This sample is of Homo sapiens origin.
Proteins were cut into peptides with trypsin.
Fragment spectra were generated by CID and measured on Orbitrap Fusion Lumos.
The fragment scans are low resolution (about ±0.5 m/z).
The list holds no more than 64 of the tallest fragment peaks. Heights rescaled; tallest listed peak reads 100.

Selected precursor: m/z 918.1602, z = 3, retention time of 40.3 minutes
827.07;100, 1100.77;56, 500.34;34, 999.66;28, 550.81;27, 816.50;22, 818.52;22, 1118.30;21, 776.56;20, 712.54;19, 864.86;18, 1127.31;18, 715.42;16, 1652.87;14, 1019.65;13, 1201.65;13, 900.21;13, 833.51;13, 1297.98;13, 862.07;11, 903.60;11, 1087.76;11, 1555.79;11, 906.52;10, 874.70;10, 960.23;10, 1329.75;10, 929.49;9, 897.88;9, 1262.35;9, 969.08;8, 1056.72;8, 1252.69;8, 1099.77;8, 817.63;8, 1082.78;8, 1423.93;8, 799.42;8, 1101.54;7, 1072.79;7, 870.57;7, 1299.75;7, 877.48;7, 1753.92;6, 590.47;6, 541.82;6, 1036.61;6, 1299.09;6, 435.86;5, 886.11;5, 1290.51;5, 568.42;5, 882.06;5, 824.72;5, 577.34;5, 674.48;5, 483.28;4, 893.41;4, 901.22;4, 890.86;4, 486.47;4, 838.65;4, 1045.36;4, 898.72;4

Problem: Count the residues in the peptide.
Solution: Peptide length = 21 residues.

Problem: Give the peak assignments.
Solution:
  500.34 y(4)
  715.42 y(6) +SQ
  816.50 y(7) +T
  929.49 y(8) +L
  1087.76 y(10) +GT
  1201.65 y(11) +N
  1329.75 y(12) +Q
  1555.79 y(14) +PE
  1652.87 y(15) +P
  827.07 y(15)^2+
  1753.92 y(16) +T
  877.48 y(16)^2+
  674.48 b(2) +[+229.1629]-SK[+229.1629]
  870.57 b(4) +PV
  435.86 b(4)^2+
  999.66 b(5) +E
  1100.77 b(6) +T
  550.81 b(6)^2+
  1423.93 b(9) +PPE
  712.54 b(9)^2+
  776.56 b(10)^2+ +Q
  833.51 b(11)^2+ +N
  862.07 b(12)^2+ +G
  969.08 b(14)^2+ +TL
  1019.65 b(15)^2+ +T
  1127.31 b(17)^2+ +SQ
  483.28 y(4)-17
  799.42 y(7)-17
  1082.78 b(6)-18
  824.72 b(11)-18^2+
  903.60 b(13)-18^2+
  960.23 b(14)-18^2+
  1118.30 b(17)-18^2+
  1072.79 a(6)
  817.63 y(7) isotope

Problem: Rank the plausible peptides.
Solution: [+229.1629]-SK[+229.1629]PVETPPEQNGTLTSQPNNR [0.99]

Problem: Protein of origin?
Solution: Synaptosomal-associated protein 29 (SNAP29, O95721), residues 125 to 145.